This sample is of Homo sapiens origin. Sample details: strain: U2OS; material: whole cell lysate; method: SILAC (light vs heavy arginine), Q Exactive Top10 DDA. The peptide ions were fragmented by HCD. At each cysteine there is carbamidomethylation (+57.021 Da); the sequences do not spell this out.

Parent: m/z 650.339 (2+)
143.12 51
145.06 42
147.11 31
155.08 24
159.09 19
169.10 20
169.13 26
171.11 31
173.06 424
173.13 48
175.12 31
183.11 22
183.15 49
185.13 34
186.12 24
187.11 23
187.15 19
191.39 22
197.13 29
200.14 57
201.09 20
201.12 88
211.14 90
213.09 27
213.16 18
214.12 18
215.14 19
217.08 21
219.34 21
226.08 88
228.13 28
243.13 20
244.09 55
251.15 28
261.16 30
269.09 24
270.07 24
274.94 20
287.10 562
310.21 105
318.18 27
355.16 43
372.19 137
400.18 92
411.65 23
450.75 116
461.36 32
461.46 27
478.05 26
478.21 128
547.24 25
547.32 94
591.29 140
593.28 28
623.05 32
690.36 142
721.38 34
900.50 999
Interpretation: (+43.01)-ENIPIVLCGNK
Conf.: firm, 99%
Mods: carbamylation on the N-terminus
Chemical formula: C55H94N16O18S
Calculated mass: 1298.6653 Da
Share of listed intensity explained: 73%
Backbone bonds with an ion: 9 of 10
Protein: GTP-binding nuclear protein Ran (RAN, P62826)
Protein positions: 113-123
Species: Homo sapiens
Order taken from the database: P4-I5
Peaks accounted for:
145.06  a1
147.11  y1
173.06  b1
183.15  internal IP-28
200.14  internal NI-28
211.14  internal IP
213.16  internal IV
228.13  internal NI
261.16  y2
269.09  b2-18
270.07  b2-17
287.10  b2
310.21  internal PIV
318.18  y3
372.19  a3
400.18  b3
450.75  y8^2
478.21  y4
591.29  y5
690.36  y6
900.50  y8